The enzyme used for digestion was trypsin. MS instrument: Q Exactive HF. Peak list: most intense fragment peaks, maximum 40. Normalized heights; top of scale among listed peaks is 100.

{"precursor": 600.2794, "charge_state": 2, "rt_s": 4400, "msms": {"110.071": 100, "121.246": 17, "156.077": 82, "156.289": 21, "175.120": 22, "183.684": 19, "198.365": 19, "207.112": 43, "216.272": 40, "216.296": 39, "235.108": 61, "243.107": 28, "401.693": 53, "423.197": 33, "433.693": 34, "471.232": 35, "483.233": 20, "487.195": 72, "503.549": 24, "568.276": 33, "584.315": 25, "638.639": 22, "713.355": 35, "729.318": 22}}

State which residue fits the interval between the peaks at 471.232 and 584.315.
The spacing comes out at 113.083. That corresponds to leucine or isoleucine (L/I), residue mass 113.084.

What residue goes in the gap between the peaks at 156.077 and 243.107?
Gap: 87.030 | Match: serine (S) | Residue mass: 87.032

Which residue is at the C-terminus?
It is histidine (H).

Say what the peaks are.
156.077 [y1 +H] | 243.107 [y2 +S] | 487.195 [y4 +PM[+15.9949]] | 729.318 [y6 +LE] | 433.693 [y7²⁺ +H] | 483.233 [y8²⁺ +V] | 235.108 [b2 +SF] | 471.232 [b4 +VH] | 584.315 [b5 +L] | 713.355 [b6 +E] | 423.197 [y4-CH4SO] | 401.693 [y7-CH4SO²⁺] | 207.112 [a2] | 568.276 [precursor-CH4SO²⁺] | 110.071 [H immonium]

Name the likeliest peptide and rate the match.
- SFVHLEPM[+15.9949]SH [very likely]
- SFVHLEP[+15.9949]MSH [long shot]
Positional isomers that this scan does not fully resolve.

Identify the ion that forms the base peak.
That peak, m/z 110.071, is H immonium: the immonium ion of histidine.

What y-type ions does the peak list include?
y1, y2, y4, y6, y7 and y8.

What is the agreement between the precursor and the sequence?
Expected m/z 600.2793; deviation +0.1 ppm.

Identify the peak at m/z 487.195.
m/z 487.195, ion y4, the last 4 residues (PMSH), charge 1+.